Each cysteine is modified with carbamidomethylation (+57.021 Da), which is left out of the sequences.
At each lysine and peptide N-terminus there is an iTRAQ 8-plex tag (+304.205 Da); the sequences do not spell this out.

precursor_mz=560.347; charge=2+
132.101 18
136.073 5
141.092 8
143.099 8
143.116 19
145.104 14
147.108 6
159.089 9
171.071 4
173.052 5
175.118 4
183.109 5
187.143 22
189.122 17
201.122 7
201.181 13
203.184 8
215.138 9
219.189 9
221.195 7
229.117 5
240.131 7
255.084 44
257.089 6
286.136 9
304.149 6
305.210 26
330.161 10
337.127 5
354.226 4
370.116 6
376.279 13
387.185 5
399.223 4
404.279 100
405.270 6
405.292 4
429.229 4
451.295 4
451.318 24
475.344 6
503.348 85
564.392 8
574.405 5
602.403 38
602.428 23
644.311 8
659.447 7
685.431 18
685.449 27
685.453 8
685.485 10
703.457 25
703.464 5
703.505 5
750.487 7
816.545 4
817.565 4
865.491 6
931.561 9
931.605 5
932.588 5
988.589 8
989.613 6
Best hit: VVVTLN(+0.98)GI, confident, 99%
PTMs: deamidation on N6 | Elemental formula: C44[13C]7H90N11[15N]O15 | Share of listed intensity explained: 41% | Backbone bonds with an ion: 6 of 7 | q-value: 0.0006 | Measured neutral mass: 1118.679 Da
Ion assignments: 132.101 [y(1)+], 189.122 [y(2)+], 286.136 [y(3)-H2O+], 304.149 [y(3)+], 305.210 [whole tag], 330.161 [internal TLN(+0.98)], 376.279 [a(1)+], 387.185 [internal TLN(+0.98)G], 399.223 [y(4)-H2O+], 404.279 [b(1)+], 429.229 [internal VTLN(+0.98)], 475.344 [a(2)+], 503.348 [b(2)+], 685.453 [b(4)-H2O+], 703.464 [b(4)+], 816.545 [b(5)+], 931.561 [b(6)+], 988.589 [b(7)+]

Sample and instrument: Biological source: Arachis hypogaea. Conditions of this sample: run type: fraction series; material: shell; extract: high-pH reversed-phase peptide fraction; itraq channels: mixed treatment conditions. Digestion of the proteins employed trypsin. Acquired on TripleTOF 5600.